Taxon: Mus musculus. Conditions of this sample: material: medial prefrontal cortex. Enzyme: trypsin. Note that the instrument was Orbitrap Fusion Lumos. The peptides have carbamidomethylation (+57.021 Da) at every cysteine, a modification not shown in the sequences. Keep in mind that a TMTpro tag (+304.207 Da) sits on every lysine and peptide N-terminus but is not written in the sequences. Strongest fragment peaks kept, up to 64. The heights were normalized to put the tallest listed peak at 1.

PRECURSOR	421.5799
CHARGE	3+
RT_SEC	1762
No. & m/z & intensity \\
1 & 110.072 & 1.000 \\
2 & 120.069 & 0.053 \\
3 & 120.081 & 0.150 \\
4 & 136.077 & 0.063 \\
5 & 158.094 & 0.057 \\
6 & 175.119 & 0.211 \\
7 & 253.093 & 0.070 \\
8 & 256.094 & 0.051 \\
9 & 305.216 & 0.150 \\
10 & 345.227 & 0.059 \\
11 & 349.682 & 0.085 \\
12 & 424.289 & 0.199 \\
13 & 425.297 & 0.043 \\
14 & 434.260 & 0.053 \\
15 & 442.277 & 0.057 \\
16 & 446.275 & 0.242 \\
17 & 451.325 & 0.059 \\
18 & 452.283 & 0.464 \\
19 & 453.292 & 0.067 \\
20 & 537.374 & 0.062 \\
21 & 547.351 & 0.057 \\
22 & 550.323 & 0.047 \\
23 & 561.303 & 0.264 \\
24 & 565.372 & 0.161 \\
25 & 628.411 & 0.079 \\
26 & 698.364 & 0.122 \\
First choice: FIHDTGLR (near certain)
Chemical formula: C51[13C]7H92N14[15N]2O15 | Calculated monoisotopic mass: 1261.7104 Da | Precursor mass error: +5.9 ppm | Cleavages seen: 6 of 7 | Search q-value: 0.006 | Protein match: Membrane-associated phosphatidylinositol transfer protein 2 (Pitpnm2, Q6ZPQ6) | Measured neutral mass: 1261.718 Da
Fragment matches:
175.119,y1
345.227,y3
446.275,y4
561.303,y5
698.364,y6
349.682,y6 2+
452.283,b1
565.372,b2
158.094,y1-NH3
547.351,b2-H2O
424.289,a1
537.374,a2
253.093,int(HD)
110.072,immonium H
120.081,immonium F
305.216,whole tag